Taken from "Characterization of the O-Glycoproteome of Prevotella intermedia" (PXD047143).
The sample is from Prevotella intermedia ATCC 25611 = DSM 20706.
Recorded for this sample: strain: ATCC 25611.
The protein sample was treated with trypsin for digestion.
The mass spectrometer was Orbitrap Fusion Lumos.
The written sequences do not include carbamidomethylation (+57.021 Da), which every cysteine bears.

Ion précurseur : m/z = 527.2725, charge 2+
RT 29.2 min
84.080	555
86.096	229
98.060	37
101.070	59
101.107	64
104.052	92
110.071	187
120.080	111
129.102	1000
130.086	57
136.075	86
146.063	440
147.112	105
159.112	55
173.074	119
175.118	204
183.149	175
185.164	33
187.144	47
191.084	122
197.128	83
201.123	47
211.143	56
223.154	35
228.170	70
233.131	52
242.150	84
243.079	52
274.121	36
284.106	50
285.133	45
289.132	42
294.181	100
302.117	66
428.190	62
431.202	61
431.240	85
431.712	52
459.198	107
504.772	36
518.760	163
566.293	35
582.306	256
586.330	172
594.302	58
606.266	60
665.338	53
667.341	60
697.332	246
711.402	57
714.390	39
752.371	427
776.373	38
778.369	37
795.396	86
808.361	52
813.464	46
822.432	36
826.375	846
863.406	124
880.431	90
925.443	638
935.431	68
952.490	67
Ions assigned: 175.118 y1 +R, 582.306 y4 +YLM, 697.332 y5 +D, 826.375 y6 +E, 925.443 y7 +V, 228.170 b2 +KV, 289.132 y2-NH3, 808.361 y6-H2O, 211.143 b2-NH3, 101.107 a1, 518.760 parent-NH3^2, 84.080 imm K-NH3, 86.096 imm L/I, 104.052 imm M, 136.075 imm Y
ID: KVEDYLMR (near certain)
Modifications: none; Elemental formula: C46H76N12O14S; Calculated mass: 1052.5325 Da; Precursor error: -1.9 ppm; Share of listed intensity explained: 41%; Bonds covered: 5 of 7; Protein match: Endonuclease III (nth, A0A2M8TLX4); Protein positions: 161-168; Taxon: Prevotella intermedia; Order not shown by the fragments: Y5-M7